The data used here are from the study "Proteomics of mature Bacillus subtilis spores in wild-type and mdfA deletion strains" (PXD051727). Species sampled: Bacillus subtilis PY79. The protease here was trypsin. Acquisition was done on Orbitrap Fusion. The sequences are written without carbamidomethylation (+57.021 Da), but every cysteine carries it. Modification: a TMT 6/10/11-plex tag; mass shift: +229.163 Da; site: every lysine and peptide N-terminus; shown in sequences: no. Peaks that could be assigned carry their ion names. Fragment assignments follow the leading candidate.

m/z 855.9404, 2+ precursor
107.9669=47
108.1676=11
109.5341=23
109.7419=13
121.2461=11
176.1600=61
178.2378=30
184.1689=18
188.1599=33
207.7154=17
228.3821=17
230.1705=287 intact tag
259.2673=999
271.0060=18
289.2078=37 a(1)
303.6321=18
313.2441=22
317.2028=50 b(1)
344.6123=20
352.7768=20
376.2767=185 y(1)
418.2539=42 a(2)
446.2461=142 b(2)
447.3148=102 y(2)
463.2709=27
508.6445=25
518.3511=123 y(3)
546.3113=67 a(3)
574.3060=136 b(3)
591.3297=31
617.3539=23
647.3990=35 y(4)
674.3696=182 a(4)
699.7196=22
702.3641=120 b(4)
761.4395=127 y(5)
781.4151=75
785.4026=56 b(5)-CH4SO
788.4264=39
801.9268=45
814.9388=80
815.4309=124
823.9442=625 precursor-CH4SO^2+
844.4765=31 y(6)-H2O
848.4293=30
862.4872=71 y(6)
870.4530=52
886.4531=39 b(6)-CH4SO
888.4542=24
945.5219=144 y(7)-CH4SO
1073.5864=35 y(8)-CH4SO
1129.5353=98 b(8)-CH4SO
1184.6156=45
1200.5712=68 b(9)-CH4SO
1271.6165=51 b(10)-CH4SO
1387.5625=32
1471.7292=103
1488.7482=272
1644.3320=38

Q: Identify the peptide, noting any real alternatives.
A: SEQQM(ox)TNEAAK (prob. 99%)